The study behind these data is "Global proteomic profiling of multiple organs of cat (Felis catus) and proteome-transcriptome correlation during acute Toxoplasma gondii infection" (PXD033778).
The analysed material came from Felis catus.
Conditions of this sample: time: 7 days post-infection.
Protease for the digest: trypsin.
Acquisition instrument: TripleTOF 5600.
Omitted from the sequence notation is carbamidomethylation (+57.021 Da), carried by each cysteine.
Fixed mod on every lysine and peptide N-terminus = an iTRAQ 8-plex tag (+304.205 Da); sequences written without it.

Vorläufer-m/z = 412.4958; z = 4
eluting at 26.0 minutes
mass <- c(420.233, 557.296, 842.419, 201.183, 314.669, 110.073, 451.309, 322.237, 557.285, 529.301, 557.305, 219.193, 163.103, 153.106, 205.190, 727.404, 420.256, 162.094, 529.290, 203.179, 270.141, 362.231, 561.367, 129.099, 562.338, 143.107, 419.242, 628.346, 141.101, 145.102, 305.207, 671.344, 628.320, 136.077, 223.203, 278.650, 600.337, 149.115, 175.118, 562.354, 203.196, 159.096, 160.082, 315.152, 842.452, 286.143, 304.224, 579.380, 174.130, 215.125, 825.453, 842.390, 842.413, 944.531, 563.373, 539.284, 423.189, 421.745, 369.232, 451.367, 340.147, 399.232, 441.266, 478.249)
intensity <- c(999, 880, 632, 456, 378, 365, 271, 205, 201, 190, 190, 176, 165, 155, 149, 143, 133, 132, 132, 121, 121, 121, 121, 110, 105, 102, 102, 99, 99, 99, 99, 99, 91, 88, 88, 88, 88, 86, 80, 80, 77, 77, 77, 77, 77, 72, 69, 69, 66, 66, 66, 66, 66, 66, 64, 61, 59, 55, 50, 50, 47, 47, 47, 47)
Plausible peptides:
- DHAVDLIQK, probability 99%
Calculated monoisotopic mass: 1645.9613 Da | Matched intensity: 43% | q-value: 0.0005 | Taxon: Felis catus | Neutral mass: 1645.954 Da | Residues the ladder does not order: Q8-K9
What each peak is: 579.380 -> y2 +QK | 420.233 -> b1 +D | 557.296 -> b2 +H | 628.346 -> b3 +A | 314.669 -> b3++ | 727.404 -> b4 +V | 842.419 -> b5 +D | 561.367 -> y2-H2O | 562.354 -> y2-NH3 | 539.284 -> b2-H2O | 529.301 -> a2 | 600.337 -> a3 | 441.266 -> int VDLI | 110.073 -> imm. H